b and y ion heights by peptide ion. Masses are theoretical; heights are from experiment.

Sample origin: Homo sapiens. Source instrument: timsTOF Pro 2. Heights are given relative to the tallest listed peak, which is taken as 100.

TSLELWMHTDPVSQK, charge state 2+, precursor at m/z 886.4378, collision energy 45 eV
302.17 22 b3
362.20 32 y3
431.21 68 b4
461.27 8 y4
544.30 45 b5
558.32 100 y5
673.35 21 y6
730.38 8 b6
774.40 40 y7
861.42 15 b7
911.46 54 y8
998.48 10 b8
1042.50 37 y9
1099.52 10 b9
1214.55 48 b10
1228.58 25 y10
1341.66 10 y11
1410.67 13 b12
1470.70 21 y12
1497.70 21 b13
1625.76 20 b14

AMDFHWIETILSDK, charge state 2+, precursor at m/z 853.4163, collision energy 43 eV
318.11 70 b3
349.17 71 y3
462.26 51 y4
575.34 41 y5
602.24 100 b5
676.39 36 y6
788.32 77 b6
805.43 50 y7
901.40 39 b7
918.51 46 y8
1030.45 51 b8
1104.59 62 y9
1131.49 34 b9
1241.65 53 y10
1357.66 33 b11

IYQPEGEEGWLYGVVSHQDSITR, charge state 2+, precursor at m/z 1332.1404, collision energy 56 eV
591.31 100 y5
688.33 97 b6
719.37 91 y6
943.46 23 y8
1042.53 99 y9
1141.60 92 y10
1361.68 10 y12

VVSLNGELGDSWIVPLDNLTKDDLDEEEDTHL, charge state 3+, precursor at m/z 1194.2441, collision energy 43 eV
286.18 37 b3
570.32 29 b6
699.37 74 b7
743.32 47 y6
780.34 56 y13^2
812.45 35 b8
836.88 50 y14^2
869.47 71 b9
872.36 12 y7
893.90 39 y15^2
951.42 65 y16^2
984.50 33 b10
1056.48 100 y18^2
1106.02 37 y19^2
1162.56 53 y20^2
1257.61 34 b12
1356.63 44 y23^2
1385.14 14 y24^2
1469.76 21 b14
1591.74 14 y28^2

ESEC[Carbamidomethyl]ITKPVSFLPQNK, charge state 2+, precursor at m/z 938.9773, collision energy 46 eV
261.16 72 y2
389.21 97 y3
486.27 100 y4
506.16 59 b4
599.35 37 y5
619.24 19 b5
720.29 29 b6
746.42 63 y6
833.45 16 y7
848.38 45 b7
1029.57 70 y9
1044.50 59 b9
1131.54 35 b10
1157.67 44 y10
1258.72 38 y11

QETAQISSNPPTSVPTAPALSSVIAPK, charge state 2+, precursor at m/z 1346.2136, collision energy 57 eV
430.19 91 b4
527.36 100 y5
758.37 64 b7
959.44 96 b9
1053.63 86 y11
1251.73 30 y13
1254.60 89 b12
1440.70 10 b14

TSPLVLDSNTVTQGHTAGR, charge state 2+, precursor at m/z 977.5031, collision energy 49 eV
232.14 54 y2
399.22 64 b4
404.23 90 y4
498.29 79 b5
541.28 58 y5
598.31 44 y6
611.38 48 b6
726.36 52 y7
827.41 78 y8
926.48 37 y9
927.48 51 b9
1027.53 44 y10
1127.59 100 b11
1141.57 55 y11
1343.63 33 y13
1456.71 20 y14
1555.78 67 y15

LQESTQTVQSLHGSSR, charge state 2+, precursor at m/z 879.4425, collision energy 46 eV
242.15 76 b2
349.18 80 y3
371.19 51 b3
406.20 65 y4
458.22 67 b4
543.26 61 y5
559.27 31 b5
656.35 27 y6
687.33 34 b6
743.38 17 y7
788.38 41 b7
871.44 100 y8
887.45 18 b8
970.51 32 y9
1015.51 46 b9
1071.55 33 y10
1102.54 23 b10
1199.61 30 y11
1300.66 25 y12
1352.68 28 b12
1387.69 30 y13
1516.73 30 y14

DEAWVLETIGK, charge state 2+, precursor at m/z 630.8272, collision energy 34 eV
245.08 55 b2
316.11 47 b3
317.22 61 y3
418.27 57 y4
502.19 100 b4
547.31 51 y5
601.26 44 b5
660.39 48 y6
759.46 69 y7
945.54 45 y8
1016.58 42 y9

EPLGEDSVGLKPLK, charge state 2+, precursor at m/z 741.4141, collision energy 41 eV
357.25 100 y3
485.34 64 y4
655.45 52 y6
754.52 46 y7
841.55 67 y8
956.58 17 y9
1142.64 53 y11